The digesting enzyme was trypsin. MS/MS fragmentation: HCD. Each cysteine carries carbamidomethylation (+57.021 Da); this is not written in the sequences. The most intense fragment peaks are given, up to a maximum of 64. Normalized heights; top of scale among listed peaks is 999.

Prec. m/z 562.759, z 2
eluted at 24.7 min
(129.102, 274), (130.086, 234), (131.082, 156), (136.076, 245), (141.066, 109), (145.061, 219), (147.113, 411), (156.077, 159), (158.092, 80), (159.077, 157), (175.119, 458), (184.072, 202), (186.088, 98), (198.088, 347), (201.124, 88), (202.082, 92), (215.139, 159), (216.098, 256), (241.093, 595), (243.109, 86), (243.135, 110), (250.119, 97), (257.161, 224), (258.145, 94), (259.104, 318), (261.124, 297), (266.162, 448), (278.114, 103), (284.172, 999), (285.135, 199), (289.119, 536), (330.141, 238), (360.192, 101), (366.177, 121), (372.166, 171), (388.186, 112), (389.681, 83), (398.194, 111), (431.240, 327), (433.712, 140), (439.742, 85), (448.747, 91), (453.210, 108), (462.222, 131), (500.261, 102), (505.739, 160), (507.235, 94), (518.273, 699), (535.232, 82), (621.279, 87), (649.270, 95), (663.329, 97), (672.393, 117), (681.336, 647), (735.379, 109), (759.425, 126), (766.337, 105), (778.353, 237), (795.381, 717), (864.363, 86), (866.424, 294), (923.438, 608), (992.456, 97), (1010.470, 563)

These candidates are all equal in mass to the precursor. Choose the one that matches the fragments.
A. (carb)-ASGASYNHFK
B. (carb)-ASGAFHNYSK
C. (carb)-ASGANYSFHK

Chosen: C ((carb)-ASGANYSFHK). Matched b and y fragment ions: 13 for A, 12 for B and 16 for C.

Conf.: 99%
Fragment matches: 284.172 is y2; 795.381 is y6; 518.273 is y4; 681.336 is y5; 923.438 is y8; 241.093 is b3-H2O; 1010.470 is y9; 266.162 is y2-H2O; 147.113 is y1; 198.088 is SGA-H2O internal; 431.240 is y3; 259.104 is b3; 866.424 is y7; 129.102 is y1-H2O; 216.098 is SGA internal; 136.076 is immonium Y; 330.141 is b4; 778.353 is y6-NH3; 130.086 is y1-NH3; 145.061 is SG internal; 184.072 is b2-H2O; 285.135 is FH internal; 372.166 is SFH internal; 505.739 is y9++; 433.712 is y7++; 462.222 is y8++; 398.194 is y6++; 278.114 is NY internal; 500.261 is y4-H2O; 186.088 is AN internal; 250.119 is NY-CO internal; 663.329 is y5-H2O; 992.456 is y9-H2O; 202.082 is b2; 243.109 is GAN internal; 389.681 is y6-NH3++; 535.232 is YSFH internal; 158.092 is AN-CO internal